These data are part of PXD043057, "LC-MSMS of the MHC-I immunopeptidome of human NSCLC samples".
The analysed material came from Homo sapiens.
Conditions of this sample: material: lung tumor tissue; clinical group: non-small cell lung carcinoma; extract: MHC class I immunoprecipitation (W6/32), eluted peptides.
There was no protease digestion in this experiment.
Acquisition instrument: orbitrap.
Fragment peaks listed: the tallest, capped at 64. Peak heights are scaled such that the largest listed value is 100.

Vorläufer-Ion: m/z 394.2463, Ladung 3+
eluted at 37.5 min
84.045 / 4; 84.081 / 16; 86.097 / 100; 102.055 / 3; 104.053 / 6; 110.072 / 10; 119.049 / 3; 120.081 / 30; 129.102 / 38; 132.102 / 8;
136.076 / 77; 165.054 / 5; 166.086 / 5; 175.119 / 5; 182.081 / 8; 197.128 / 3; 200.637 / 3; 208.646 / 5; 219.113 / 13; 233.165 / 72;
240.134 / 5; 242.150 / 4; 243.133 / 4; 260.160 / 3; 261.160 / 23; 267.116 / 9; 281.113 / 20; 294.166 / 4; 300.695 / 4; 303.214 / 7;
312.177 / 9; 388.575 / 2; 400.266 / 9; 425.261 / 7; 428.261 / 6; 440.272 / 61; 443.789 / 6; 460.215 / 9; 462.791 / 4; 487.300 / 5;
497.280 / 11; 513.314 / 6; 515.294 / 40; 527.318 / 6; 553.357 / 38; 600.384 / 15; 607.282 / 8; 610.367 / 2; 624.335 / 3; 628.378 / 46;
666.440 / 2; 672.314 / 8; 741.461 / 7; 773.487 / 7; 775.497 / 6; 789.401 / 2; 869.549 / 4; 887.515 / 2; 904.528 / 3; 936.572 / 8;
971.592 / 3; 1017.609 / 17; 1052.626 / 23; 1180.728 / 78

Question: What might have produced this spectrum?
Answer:
1. SRIASLLHRK (98%)

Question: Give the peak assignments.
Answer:
- imm. K-17, 84.081
- imm. L/I, 86.097
- imm. H, 110.072
- y1-18, 129.102
- y2, 303.214
- parent-17^3+, 388.575
- a4, 400.266
- b4, 428.261
- y3, 440.272
- a5, 487.300
- b5-18, 497.280
- b5, 515.294
- y4, 553.357
- a6, 600.384
- b6-18, 610.367
- b6, 628.378
- y5, 666.440
- b7, 741.461
- parent, 1180.728

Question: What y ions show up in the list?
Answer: y2, y3, y4 and y5.

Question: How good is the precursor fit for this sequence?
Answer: The error is -2.5 ppm, given a calculated m/z of 394.2473.